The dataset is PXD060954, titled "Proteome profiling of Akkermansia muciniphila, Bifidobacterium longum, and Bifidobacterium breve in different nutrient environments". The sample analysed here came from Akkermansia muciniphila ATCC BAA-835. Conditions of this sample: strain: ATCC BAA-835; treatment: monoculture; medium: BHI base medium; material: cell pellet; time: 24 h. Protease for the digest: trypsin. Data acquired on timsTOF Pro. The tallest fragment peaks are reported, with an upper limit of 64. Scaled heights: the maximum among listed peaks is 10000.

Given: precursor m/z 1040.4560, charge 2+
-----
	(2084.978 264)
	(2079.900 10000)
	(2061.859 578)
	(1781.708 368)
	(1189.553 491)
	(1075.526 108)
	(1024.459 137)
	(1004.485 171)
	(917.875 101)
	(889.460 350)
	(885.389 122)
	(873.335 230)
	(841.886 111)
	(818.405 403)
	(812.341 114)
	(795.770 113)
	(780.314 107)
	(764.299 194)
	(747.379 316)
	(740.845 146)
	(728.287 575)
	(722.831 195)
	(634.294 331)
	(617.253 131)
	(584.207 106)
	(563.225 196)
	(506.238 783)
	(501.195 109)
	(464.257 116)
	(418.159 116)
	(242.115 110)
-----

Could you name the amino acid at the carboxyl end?
Arginine [R].

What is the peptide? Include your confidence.
YFSDSQYGGADAALQEAMR
Reliability: 99%
Next best: none in contention

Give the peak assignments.
y4 at 506.24; y5 at 634.29; y6 at 747.38; y7 at 818.41; y8 at 889.46; y9 at 1004.49; y10 at 1075.53; y12 at 1189.55; y14^2 at 740.85; y16^2 at 841.89; y17^2 at 885.39; b6 at 728.29; b7-18 at 873.34; precursor at 2079.90; internal SDSQ at 418.16